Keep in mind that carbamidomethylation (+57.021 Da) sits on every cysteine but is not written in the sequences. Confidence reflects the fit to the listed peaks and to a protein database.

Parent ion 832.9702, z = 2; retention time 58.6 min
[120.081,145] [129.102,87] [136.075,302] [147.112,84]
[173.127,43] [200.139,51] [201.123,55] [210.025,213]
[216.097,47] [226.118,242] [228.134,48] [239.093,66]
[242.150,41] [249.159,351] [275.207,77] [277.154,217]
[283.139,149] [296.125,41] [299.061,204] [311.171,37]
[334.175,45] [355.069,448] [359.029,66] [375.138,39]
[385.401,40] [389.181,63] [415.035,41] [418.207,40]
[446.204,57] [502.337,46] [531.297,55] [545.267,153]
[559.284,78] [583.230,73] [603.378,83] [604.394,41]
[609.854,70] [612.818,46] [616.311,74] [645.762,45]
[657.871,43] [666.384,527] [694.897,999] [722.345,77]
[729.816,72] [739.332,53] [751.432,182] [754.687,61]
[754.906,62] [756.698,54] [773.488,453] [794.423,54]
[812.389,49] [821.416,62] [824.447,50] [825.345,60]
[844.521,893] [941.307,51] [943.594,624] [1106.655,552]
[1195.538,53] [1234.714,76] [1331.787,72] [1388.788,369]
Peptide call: YLGPQYVAGITNLKK
Assignment confidence: 99%
Mods: none | Chemical formula: C78H125N19O21 | Theoretical neutral mass: 1663.9297 Da | Protein: Lactotransferrin (LTF, P02788) | Position in protein: 681-695 | Organism: Homo sapiens | Neutral mass: 1663.926 Da
Fragment matches: 147.112 y1; 275.207 y2; 502.337 y4; 603.378 y5; 773.488 y7; 844.521 y8; 943.594 y9; 1106.655 y10; 1234.714 y11; 666.384 y12^2+; 1388.788 y13; 694.897 y13^2+; 751.432 y14^2+; 277.154 b2; 334.175 b3; 559.284 b5; 722.345 b6; 821.416 b7; 129.102 y1-H2O; 657.871 y12-NH3^2+; 249.159 a2; 824.447 parent-NH3^2+; 200.139 internal NL-CO; 216.097 internal TN; 226.118 internal PQ; 228.134 internal NL; 242.150 internal AGI; 283.139 internal GPQ; 389.181 internal PQY; 446.204 internal GPQY; 616.311 internal PQYVAG; 136.075 immonium Y

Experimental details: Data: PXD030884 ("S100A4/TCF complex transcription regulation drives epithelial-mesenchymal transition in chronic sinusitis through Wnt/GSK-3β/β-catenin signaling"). The material is from Homo sapiens. For digestion, trypsin was used. Recorded with HCD fragmentation (instrument: Q Exactive HF).